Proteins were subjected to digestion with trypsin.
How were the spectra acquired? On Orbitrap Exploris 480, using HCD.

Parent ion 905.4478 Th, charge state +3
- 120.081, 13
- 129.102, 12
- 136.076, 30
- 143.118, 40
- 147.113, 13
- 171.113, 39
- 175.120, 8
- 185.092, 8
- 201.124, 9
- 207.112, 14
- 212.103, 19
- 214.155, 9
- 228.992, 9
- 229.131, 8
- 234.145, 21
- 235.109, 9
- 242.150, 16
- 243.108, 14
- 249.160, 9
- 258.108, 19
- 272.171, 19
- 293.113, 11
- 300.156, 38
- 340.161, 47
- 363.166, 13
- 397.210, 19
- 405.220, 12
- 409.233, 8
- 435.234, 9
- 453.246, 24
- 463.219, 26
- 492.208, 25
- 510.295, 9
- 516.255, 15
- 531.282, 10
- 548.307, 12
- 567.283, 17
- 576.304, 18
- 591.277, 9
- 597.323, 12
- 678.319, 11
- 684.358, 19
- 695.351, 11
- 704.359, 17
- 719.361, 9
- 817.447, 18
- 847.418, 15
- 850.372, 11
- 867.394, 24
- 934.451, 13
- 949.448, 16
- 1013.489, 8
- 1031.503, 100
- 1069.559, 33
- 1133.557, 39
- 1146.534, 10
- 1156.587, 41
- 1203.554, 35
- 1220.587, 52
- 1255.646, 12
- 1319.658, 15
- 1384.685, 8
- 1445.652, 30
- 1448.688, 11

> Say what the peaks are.
147.11 (y(1) +K), 234.15 (y(2) +S), 397.21 (y(3) +Y), 510.30 (y(4) +L), 597.32 (y(5) +S), 684.36 (y(6) +S), 847.42 (y(7) +Y), 934.45 (y(8) +S), 1031.50 (y(9) +P), 516.26 (y(9)²⁺), 1146.53 (y(10) +D), 1203.55 (y(11) +G), 1445.65 (y(13) +NQ), 949.45 (y(17)²⁺), 171.11 (b(2) +GL), 300.16 (b(3) +E), 463.22 (b(4) +Y), 576.30 (b(5) +I), 704.36 (b(6) +Q), 817.45 (b(7) +L), 1156.59 (b(10) +PNQ), 129.10 (y(1)-H2O), 1013.49 (y(9)-H2O), 143.12 (a(2)), 548.31 (a(5)), 185.09 (int PS), 201.12 (int SL), 212.10 (int PN), 214.16 (int IQ-CO), 242.15 (int IQ), 243.11 (int NQ), 293.11 (int EY), 340.16 (int PNQ), 453.25 (int QLPN), 695.35 (int PNQINQ), 136.08 (Y immonium)

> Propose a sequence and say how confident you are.
GLEYIQLPNQINQGDPSYSSLYSK
Confidence in the match: 0.99
Other contenders: none

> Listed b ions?
b2, b3, b4, b5, b6, b7 and b10.